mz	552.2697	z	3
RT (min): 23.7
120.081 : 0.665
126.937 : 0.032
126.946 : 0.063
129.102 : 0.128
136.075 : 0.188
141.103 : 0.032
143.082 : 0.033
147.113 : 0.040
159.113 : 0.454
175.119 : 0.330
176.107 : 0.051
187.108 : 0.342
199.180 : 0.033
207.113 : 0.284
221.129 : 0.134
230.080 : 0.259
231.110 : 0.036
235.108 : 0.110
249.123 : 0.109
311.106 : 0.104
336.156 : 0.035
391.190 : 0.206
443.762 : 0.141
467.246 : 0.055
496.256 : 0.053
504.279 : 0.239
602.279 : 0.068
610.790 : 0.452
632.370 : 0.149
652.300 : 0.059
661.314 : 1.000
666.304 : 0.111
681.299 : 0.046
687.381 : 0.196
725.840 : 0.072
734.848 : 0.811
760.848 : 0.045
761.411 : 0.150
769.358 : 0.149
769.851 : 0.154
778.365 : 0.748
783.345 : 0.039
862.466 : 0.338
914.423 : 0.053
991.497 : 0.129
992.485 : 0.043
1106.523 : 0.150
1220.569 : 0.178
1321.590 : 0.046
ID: VSFTNDETEKLTDR
Match confidence: 0.99
Other contenders: none found
Chemical formula: C69H111N19O28
Error: +1.6 ppm
Share of listed intensity explained: 81%
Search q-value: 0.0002
Measured neutral mass: 1653.787 Da
Residues the ladder does not order: T12-D13
Peak labels: 120.081 -> imm. F; 159.113 -> a2; 175.119 -> y1; 187.108 -> b2; 207.113 -> int SF-CO; 221.129 -> int FT-CO; 235.108 -> int SF; 249.123 -> int FT; 336.156 -> int SFT; 391.190 -> y3; 496.256 -> y8^2; 504.279 -> y4; 602.279 -> y10-NH3^2; 610.790 -> y10^2; 632.370 -> y5; 652.300 -> y11-H2O^2; 661.314 -> y11^2; 725.840 -> y12-H2O^2; 734.848 -> y12^2; 761.411 -> y6; 769.358 -> y13-H2O^2; 769.851 -> y13-NH3^2; 778.365 -> y13^2; 862.466 -> y7; 991.497 -> y8; 1106.523 -> y9; 1220.569 -> y10

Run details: enzyme=trypsin. Peptide fragmentation: HCD.